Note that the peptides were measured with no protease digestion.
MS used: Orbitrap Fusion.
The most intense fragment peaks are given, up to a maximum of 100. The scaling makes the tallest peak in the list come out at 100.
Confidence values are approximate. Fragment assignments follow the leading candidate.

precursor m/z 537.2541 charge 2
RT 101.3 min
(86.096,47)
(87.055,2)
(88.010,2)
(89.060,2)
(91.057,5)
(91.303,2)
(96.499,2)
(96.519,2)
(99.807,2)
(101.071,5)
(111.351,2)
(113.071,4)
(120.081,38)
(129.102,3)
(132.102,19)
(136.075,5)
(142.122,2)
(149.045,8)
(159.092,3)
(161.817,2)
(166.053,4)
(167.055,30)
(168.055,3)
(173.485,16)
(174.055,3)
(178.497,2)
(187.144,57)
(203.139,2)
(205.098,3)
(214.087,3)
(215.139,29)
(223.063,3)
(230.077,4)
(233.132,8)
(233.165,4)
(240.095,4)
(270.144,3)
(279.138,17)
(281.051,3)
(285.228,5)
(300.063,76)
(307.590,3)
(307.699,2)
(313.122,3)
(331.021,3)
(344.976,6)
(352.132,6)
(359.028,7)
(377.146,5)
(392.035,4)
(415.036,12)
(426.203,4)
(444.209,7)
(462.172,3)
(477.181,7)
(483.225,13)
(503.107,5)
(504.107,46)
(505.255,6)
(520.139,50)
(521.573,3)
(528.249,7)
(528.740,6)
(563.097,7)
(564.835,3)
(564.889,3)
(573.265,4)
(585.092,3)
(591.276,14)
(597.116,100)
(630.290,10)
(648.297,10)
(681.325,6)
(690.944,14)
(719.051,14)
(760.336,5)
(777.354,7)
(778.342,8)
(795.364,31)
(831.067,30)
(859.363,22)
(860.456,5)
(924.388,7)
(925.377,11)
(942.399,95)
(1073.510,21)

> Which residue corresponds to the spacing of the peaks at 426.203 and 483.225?
The two peaks differ by 57.022; this matches glycine (G), residue mass 57.021.

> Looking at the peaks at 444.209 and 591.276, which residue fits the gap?
Measured gap 147.067 versus residue mass 147.068: a match to phenylalanine (F).

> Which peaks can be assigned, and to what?
132.102 y1 +I, 279.138 y2 +M[Oxidation], 426.203 y3 +F, 483.225 y4 +G, 630.290 y5 +F, 859.363 y7 +ND, 215.139 b2 +TL, 444.209 b4 +ND, 591.276 b5 +F, 648.297 b6 +G, 795.364 b7 +F, 942.399 b8 +M[Oxidation], 681.325 y6-64, 573.265 b5-18, 777.354 b7-18, 778.342 b7-17, 924.388 b8-18, 925.377 b8-17, 187.144 a2, 505.255 p-64^2, 528.249 p-18^2, 528.740 p-17^2, 205.098 internal FG, 230.077 internal ND, 352.132 internal GFM[Oxidation], 377.146 internal NDF, 86.096 imm(L/I), 87.055 imm(N), 120.081 imm(F)

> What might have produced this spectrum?
TLNDFGFM[Oxidation]I [99%]